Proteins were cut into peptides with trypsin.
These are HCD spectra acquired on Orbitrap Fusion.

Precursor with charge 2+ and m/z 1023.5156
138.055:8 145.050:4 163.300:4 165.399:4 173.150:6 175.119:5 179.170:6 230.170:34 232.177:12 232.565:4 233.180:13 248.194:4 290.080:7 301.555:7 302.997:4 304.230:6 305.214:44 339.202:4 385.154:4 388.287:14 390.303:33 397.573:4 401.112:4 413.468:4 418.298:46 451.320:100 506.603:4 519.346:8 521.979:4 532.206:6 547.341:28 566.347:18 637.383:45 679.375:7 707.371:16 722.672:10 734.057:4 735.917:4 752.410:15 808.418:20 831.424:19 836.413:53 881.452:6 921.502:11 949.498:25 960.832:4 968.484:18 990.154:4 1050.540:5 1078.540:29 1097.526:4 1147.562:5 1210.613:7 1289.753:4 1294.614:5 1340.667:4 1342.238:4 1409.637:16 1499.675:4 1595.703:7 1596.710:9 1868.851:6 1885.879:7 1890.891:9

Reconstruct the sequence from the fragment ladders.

The precursor, m/z 1023.5156 with charge state 2+, has neutral mass 2045.017 Da.

Reading from the C-terminal end, the y series starts at water plus a proton (19.018):
y1 451.320: +432.302 = K(+304.21)
y2 566.347: +115.027 = D
y3 637.383: +71.036 = A
y4 752.410: +115.027 = D
y5 881.452: +129.042 = E
y6 968.484: +87.032 = S
y7 1097.526: +129.042 = E
y8 1210.613: +113.087 = L/I
y10 1499.675: +289.062 = possibly C(+57.02) + E (order not shown)
Gap between the last y ion and the whole peptide (MH+): 546.35 = possibly E + L/I, after taking off the terminal +304.21 (order not shown)

b series, N-terminal end first, starting from the mass of a proton (1.007):
b1 418.298: +417.291 = L/I with the terminal +304.21
b2 547.341: +129.043 = E
b3 707.371: +160.030 = C(+57.02)
b4 836.413: +129.042 = E
b5 949.498: +113.085 = L/I
b6 1078.540: +129.042 = E
b8 1294.614: +216.074 = possibly D + T, or E + S (order not shown)
b9 1409.637: +115.023 = D
b(n) 1595.703: +186.066 = possibly W, or A + D, or E + G (order not shown)
Step from the final b ion to the whole peptide (MH+ - H2O): 432.31 = K(+304.21)

So the match is (tmtpro)-LEC(cam)ELESEDADK(tmtpro), and its mass works out to 2045.012 Da. Caveat: nothing in these steps tells L from I.

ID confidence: 0.99
Interpreted peaks: 290.080 [int EC(cam)], 305.214 [whole tag], 390.303 [a1], 418.298 [b1], 451.320 [y1], 519.346 [a2], 532.206 [int EC(cam)EL], 547.341 [b2], 566.347 [y2], 637.383 [y3], 679.375 [a3], 707.371 [b3], 752.410 [y4], 808.418 [a4], 836.413 [b4], 881.452 [y5], 921.502 [a5], 949.498 [b5], 968.484 [y6], 1050.540 [a6], 1078.540 [b6], 1097.526 [y7], 1147.562 [b7-H2O], 1210.613 [y8], 1294.614 [b8], 1409.637 [b9], 1499.675 [y10], 1595.703 [b11], 1596.710 [b11 13C]